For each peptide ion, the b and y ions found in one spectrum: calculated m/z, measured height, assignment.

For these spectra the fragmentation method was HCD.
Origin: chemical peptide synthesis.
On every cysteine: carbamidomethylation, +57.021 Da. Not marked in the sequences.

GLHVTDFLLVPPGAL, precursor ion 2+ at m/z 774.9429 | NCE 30
132.102: 1 (y1)
203.139: 1 (y2)
260.160: 1 (y3)
308.172: 4 (b3)
357.213: 13 (y4)
407.240: 3 (b4)
442.237: 1 (b8^2+)
454.266: 100 (y5)
498.779: 1 (b9^2+)
508.288: 1 (b5)
548.313: 1 (b10^2+)
553.334: 1 (y6)
623.315: 2 (b6)
645.366: 1 (b12^2+)
770.383: 4 (b7)
883.467: 9 (b8)
996.551: 12 (b9)
1095.620: 14 (b10)
1192.672: 1 (b11)

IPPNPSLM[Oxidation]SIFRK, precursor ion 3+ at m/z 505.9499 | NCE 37
147.113: 14 (y1)
211.144: 34 (b2)
303.214: 8 (y2)
325.703: 8 (y5^2+)
399.221: 12 (y6^2+)
422.240: 4 (b4)
450.282: 62 (y3)
455.763: 7 (y7^2+)
499.279: 8 (y8^2+)
547.805: 81 (y9^2+)
563.366: 27 (y4)
604.826: 13 (y10^2+)
606.325: 72 (b6)
650.398: 100 (y5)
653.353: 27 (y11^2+)
701.879: 13 (y12^2+)
719.409: 4 (b7)
797.434: 29 (y6)
910.518: 14 (y7)
997.550: 16 (y8)
1094.603: 50 (y9)
1208.646: 3 (y10)

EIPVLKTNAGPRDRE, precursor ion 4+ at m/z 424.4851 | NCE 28
148.060: 1 (y1)
243.134: 4 (b2)
304.162: 2 (y2)
336.675: 1 (y5^2+)
339.169: 1 (y9^3+)
365.186: 2 (y6^2+)
381.867: 5 (y10^3+)
400.704: 4 (y7^2+)
419.188: 1 (y3)
419.562: 21 (y11^3+)
452.585: 25 (y12^3+)
457.726: 4 (y8^2+)
484.935: 100 (y13^3+)
508.249: 21 (y9^2+)
512.295: 1 (b10^2+)
522.630: 1 (y14^3+)
572.297: 26 (y10^2+)
628.839: 50 (y11^2+)
678.373: 11 (y12^2+)

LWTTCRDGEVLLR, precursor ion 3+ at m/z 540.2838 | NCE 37
175.119: 16 (y1)
288.203: 3 (y2)
300.171: 8 (b2)
401.227: 1 (y7^2+)
401.287: 5 (y3)
479.277: 2 (y8^2+)
500.355: 7 (y4)
559.293: 7 (y9^2+)
609.817: 15 (y10^2+)
660.340: 100 (y11^2+)
666.324: 1 (b11^2+)
686.420: 9 (y6)
753.380: 29 (y12^2+)
801.446: 7 (y7)
1117.578: 3 (y9)
1218.557: 1 (b10)

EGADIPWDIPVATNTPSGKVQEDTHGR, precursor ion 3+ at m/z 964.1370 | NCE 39
175.119: 23 (y1)
187.071: 37 (b2)
232.140: 19 (y2)
258.108: 17 (b3)
369.199: 24 (y3)
373.135: 70 (b4)
470.247: 100 (y4)
486.219: 6 (b5)
585.274: 31 (y5)
655.826: 10 (y12^2+)
706.350: 5 (y13^2+)
714.317: 11 (y6)
813.895: 6 (y15^2+)
842.375: 26 (y7)
849.414: 8 (y16^2+)
941.444: 22 (y8)
947.474: 20 (y18^2+)
1126.560: 11 (y10)
1213.592: 8 (y11)
1310.645: 73 (y12)
1411.692: 14 (y13)
1525.735: 12 (y14)
1626.783: 10 (y15)
1697.820: 7 (y16)
1893.941: 11 (y18)

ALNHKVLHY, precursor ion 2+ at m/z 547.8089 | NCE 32
182.081: 17 (y1)
185.128: 31 (b2)
299.171: 11 (b3)
319.140: 73 (y2)
398.727: 22 (y6^2+)
432.224: 19 (y3)
436.230: 15 (b4)
455.748: 53 (y7^2+)
457.272: 100 (b8^2+)
512.290: 19 (y8^2+)
531.293: 18 (y4)
564.325: 20 (b5)
659.388: 42 (y5)
663.394: 24 (b6)
776.478: 32 (b7)
796.446: 31 (y6)
910.489: 28 (y7)
913.537: 5 (b8)